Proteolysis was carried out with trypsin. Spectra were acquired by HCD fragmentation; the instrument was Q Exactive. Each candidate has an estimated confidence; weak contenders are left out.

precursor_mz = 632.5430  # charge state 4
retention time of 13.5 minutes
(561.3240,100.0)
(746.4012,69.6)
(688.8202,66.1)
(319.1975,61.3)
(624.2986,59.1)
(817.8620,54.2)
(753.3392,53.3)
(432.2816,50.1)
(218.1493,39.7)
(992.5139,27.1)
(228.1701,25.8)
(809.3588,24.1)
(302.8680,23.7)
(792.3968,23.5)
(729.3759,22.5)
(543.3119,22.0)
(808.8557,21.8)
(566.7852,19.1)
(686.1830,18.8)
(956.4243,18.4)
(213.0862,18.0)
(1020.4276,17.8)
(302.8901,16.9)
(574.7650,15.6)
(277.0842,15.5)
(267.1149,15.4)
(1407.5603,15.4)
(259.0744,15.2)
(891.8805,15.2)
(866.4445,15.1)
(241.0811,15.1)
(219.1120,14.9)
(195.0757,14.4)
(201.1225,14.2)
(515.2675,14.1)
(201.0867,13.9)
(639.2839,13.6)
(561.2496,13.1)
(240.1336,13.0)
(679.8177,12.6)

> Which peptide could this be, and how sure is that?
VKEM(+15.99)TERLEDEEEM(+15.99)NAELTAK (firm)

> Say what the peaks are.
561.3240 is y5+, 746.4012 is y7+, 688.8202 is b11++, 319.1975 is y3+, 624.2986 is b10++, 817.8620 is b13++, 753.3392 is b12++, 432.2816 is y4+, 218.1493 is y2+, 228.1701 is b2+, 809.3588 is b13-H2O++ 13C, 729.3759 is y7-NH3+, 543.3119 is y5-H2O+, 808.8557 is b13-H2O++, 566.7852 is b9++, 277.0842 is internal EM(+15.99), 259.0744 is internal EM(+15.99)-H2O, 201.1225 is y2-NH3+, 201.0867 is internal AE, 679.8177 is b11-H2O++

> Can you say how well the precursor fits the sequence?
With a calculated m/z of 632.5439, the error comes to -1.4 ppm.

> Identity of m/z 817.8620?
The peak at m/z 817.8620 belongs to b13++, i.e. the first 13 residues (VKEMTERLEDEEE), charge 2+.

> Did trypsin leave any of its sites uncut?
missed=2; after K2 and R7.

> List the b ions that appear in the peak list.
b2, b9, b10, b11, b12 and b13.